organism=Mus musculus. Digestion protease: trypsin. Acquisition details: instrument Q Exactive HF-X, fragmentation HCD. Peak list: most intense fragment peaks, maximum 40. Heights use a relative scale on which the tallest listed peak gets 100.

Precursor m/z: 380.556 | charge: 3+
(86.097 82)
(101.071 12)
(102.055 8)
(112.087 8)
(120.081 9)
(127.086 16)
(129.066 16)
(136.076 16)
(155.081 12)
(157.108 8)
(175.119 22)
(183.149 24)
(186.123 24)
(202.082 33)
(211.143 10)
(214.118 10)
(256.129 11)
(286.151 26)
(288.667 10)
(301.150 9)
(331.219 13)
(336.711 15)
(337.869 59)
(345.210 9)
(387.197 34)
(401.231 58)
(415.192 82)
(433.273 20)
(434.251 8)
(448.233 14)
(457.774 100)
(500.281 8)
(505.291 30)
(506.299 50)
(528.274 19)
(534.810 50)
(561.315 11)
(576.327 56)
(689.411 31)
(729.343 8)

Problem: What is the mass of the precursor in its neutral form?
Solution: 1138.646 Da, calculated as (m/z − 1.00728) × 3.

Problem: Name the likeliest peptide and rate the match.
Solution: AGPLEVLERR, probability 99%

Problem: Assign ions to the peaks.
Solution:
86.097  imm(L/I)
101.071  a2
102.055  imm(E)
112.087  imm(R-NH3)
127.086  GP-CO internal
129.066  b2
155.081  GP internal
157.108  y1-H2O
175.119  y1
183.149  PL-CO internal
211.143  PL internal
331.219  y2
336.711  y5 2+
337.869  y8 3+
401.231  y6 2+
457.774  y7 2+
506.299  y8 2+
534.810  y9 2+
Likely co-fragmented peptide: REELSNVLAAMRK/4 at m/z 379.96, with b2 286.151, b3 415.192, y3 434.251, y4 505.291, b4 528.274, y5 576.327, y6 689.411